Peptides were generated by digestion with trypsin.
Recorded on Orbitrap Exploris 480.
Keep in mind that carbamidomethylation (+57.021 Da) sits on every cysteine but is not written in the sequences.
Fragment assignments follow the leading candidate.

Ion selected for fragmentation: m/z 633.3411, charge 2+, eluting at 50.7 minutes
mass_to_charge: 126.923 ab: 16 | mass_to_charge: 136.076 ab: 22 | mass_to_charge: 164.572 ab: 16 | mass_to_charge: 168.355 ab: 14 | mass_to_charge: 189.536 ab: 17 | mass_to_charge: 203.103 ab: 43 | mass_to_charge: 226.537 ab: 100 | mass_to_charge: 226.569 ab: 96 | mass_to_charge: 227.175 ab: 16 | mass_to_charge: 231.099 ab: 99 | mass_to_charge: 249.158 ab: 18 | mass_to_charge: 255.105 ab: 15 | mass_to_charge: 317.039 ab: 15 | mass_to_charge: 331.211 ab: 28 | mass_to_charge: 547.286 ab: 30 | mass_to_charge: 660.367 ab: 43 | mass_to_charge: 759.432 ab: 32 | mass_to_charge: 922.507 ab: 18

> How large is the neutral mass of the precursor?
1264.668 Da, the result of (m/z minus 1.00728) times 2.

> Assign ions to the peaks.
136.08 [immonium Y]; 203.10 [a2]; 231.10 [b2]; 547.29 [y5]; 660.37 [y6]; 759.43 [y7]; 922.51 [y8]

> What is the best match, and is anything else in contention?
TELYVLTQNGK - almost certain

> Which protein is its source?
Uncharacterized protein (JM64_07700, A0A172T4H3, Fervidobacterium pennivorans), residues 197 to 207; the same sequence is also encoded elsewhere (other genes: 2).

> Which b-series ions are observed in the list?
b2.

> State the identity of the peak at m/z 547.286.
The ion at m/z 547.286 is y5, corresponding to the last 5 residues (TQNGK), charge 1+.